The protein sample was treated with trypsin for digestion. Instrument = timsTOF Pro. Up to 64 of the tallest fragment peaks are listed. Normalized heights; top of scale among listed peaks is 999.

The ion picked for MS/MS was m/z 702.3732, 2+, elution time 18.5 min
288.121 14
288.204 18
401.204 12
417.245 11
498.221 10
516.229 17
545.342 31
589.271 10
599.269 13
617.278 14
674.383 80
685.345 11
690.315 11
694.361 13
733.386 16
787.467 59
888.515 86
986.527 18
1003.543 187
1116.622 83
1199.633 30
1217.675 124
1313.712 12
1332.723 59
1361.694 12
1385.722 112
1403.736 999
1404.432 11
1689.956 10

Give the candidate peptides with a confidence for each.
ADTIDTIEKEIR
Confidence in the match: 99%
Other possibilities: none in contention

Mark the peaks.
p at 1403.736, y8 at 1003.543, y10 at 1217.675, y7 at 888.515, y9 at 1116.622, y5 at 674.383, y6 at 787.467, y4 at 545.342, y2 at 288.204, y8-NH3 at 986.527, b5 at 516.229, b6 at 617.278, b3 at 288.121, b6-H2O at 599.269, b4 at 401.204, y3 at 417.245, b5-H2O at 498.221

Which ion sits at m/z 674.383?
m/z 674.383 is y5: the last 5 residues (EKEIR), charge 1+.

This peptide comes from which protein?
Ubiquitin carboxyl-terminal hydrolase 15 (Usp15, Q8R5H1), residues 155 to 166.